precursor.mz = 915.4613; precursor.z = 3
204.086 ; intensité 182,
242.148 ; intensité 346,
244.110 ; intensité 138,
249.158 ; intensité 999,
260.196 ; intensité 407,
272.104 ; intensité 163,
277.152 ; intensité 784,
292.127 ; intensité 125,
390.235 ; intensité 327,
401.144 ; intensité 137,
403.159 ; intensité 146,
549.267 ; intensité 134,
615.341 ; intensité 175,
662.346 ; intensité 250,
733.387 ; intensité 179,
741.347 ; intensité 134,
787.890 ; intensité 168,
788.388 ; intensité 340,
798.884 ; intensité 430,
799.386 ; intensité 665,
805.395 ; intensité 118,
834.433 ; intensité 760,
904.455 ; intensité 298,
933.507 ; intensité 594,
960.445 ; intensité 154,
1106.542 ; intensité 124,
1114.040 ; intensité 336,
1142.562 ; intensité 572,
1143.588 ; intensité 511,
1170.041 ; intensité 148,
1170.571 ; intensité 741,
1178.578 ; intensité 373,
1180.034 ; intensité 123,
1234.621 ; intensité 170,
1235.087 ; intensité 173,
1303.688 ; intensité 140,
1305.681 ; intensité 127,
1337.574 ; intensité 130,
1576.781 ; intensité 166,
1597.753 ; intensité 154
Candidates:
* YLLQYQEPIPC(pam)EQLVTALC(pam)DIK, carrying a sodium ion in place of a proton (+21.982 Da) at an undetermined site	fairly high, 90%
Source protein: Proteasome subunit alpha type-4 (PSMA4, P25789)
Marked peaks:
ion	m/z
int. LQ	242.148
int. PC(pam)-CO	244.110
a2	249.158
y2	260.196
int. PC(pam)	272.104
b2	277.152
int. QY	292.127
b3	390.235
int. PC(pam)E	401.144
y4	549.267
y5	662.346
y6	733.387
y13++	787.890
y7	834.433
y8	933.507
b7	960.445
y18++	1114.040
b9	1170.571
y20++	1234.621
y11	1303.688

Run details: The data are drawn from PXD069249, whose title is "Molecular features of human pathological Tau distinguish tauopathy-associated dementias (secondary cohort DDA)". Species of origin: Homo sapiens. Experimental condition: material: brain tissue, Brodmann area 39; extract: sarkosyl-insoluble fraction; clinical group: Pick's disease. The proteins underwent trypsin digestion. The instrument was Q Exactive HF, and the fragmentation method was HCD.